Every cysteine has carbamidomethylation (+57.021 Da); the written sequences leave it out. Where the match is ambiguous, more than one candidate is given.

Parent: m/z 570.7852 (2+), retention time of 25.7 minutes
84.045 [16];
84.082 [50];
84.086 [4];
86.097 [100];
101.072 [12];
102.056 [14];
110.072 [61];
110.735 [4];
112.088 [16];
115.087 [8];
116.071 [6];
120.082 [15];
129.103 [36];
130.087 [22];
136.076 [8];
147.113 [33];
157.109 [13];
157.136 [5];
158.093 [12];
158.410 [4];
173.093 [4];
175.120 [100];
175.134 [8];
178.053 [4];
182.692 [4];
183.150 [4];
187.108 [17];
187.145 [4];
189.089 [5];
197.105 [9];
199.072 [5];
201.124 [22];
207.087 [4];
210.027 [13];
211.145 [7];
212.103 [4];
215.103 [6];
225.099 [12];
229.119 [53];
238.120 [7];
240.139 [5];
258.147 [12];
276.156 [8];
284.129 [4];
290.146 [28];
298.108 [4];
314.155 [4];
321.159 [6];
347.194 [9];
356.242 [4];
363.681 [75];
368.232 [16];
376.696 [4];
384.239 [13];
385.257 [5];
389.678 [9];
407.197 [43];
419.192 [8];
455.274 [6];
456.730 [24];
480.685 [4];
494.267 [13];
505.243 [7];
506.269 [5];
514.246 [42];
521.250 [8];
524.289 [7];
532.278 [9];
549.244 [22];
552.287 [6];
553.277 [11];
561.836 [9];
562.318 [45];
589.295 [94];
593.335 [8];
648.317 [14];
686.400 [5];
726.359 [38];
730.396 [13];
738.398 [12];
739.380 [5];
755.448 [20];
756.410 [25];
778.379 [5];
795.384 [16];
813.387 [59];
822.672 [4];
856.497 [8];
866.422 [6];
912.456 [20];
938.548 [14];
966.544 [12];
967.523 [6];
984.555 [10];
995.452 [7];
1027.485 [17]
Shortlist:
1. IDVSHGLEDR: 0.99
Modified residues: none
Monoisotopic mass: 1139.5571 Da
Bond coverage: 9 of 9
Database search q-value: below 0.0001
Protein match: Small ribosomal subunit protein mS23 (FUG_LOCUS55152, A0A4E9DKH5)
Species: Gibberella zeae
Order not shown by the fragments: none
Fragment annotation: imm(L/I) (86.097), y1 (175.120), y5 (589.295), y6(2+) (363.681), imm(H) (110.072), y7 (813.387), b2 (229.119), y7(2+) (407.197), y9(2+) (514.246), y6 (726.359), y2 (290.146), y8(2+) (456.730), a2 (201.124), y8 (912.456), y9 (1027.485), internal VS (187.108), imm(R-NH3) (112.088), y7-H2O (795.384), imm(E-H2O) (84.045), imm(E) (102.056), y1-H2O (157.109), y1-NH3 (158.093), internal SH (225.099), y4 (532.278), internal SH-CO (197.105), y3 (419.192), y9-H2O(2+) (505.243), internal DV (215.103), b5 (552.287), internal SH-H2O (207.087)

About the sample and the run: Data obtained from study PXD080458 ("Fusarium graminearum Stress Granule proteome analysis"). This sample is of Fusarium graminearum origin. Sample details: extract: stress granule-enriched fraction. Peptides were generated by digestion with trypsin. Acquired on Q Exactive.